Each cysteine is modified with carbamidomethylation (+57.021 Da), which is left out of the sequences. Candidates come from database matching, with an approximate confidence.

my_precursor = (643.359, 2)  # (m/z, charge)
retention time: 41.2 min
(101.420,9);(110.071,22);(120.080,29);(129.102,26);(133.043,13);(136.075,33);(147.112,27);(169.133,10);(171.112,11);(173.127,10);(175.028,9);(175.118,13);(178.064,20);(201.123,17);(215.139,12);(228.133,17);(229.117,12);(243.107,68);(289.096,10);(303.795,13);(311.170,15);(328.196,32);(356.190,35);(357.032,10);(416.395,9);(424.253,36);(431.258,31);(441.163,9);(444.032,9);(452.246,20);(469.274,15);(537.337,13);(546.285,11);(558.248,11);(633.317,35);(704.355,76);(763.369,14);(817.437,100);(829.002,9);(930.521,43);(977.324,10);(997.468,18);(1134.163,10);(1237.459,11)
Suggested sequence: AGNLLLASDGNIK
Probability correct: 99%
PTMs: none; Formula: C55H96N16O19; From protein: STE20-like serine/threonine-protein kinase isoform X1 (LOC116304580, A0A6P8IVR7); Position in protein: 156-168; Order not fixed by the main ion series: A1-N3, G10-I12
Assigned peaks: 129.102 y1-H2O+; 147.112 y1+; 228.133 internal NL; 243.107 b3+; 328.196 a4+; 356.190 b4+; 431.258 y4+; 452.246 b5-NH3+; 469.274 b5+; 546.285 y5+; 633.317 y6+; 704.355 y7+; 817.437 y8+; 930.521 y9+

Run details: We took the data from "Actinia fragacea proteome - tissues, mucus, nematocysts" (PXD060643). Sample from Actinia fragacea. Conditions of this sample: extract: SDT buffer protein extract, trypsin digest. The protease here was trypsin. These spectra were measured on Q Exactive HF.